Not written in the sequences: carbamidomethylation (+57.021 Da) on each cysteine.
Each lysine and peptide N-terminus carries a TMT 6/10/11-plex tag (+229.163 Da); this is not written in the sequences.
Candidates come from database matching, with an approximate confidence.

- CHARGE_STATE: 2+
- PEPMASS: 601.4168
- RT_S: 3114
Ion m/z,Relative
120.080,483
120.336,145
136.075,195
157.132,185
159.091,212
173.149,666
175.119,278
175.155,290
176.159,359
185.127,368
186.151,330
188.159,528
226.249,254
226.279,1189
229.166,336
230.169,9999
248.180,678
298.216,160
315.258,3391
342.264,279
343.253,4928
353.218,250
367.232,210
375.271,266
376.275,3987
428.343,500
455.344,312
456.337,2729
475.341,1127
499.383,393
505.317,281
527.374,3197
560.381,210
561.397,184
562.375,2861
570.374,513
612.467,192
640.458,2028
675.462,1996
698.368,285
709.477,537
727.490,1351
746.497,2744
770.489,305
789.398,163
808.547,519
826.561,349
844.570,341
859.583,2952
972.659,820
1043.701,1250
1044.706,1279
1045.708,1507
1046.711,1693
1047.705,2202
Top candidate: IIALSVK (confidence 99%)
Modifications: only the fixed ones
Formula: C51[13C]8H106N10[15N]2O13
Theoretical neutral mass: 1200.8211 Da
Backbone bonds with an ion: 6 of 6
Organism: Homo sapiens
Neutral mass: 1200.819 Da
Fragment assignments: 157.13 -> internal IA-CO | 185.13 -> internal IA | 230.17 -> whole tag | 315.26 -> a1 | 343.25 -> b1 | 376.28 -> y1 | 428.34 -> a2 | 456.34 -> b2 | 475.34 -> y2 | 499.38 -> a3 | 527.37 -> b3 | 562.38 -> y3 | 612.47 -> a4 | 640.46 -> b4 | 675.46 -> y4 | 709.48 -> b5-H2O | 727.49 -> b5 | 746.50 -> y5 | 808.55 -> b6-H2O | 826.56 -> b6 | 859.58 -> y6

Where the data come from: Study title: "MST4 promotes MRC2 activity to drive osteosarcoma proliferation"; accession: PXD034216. Sampled organism(s): Homo sapiens. Proteolysis: trypsin. Acquisition details: instrument Orbitrap Fusion, fragmentation HCD.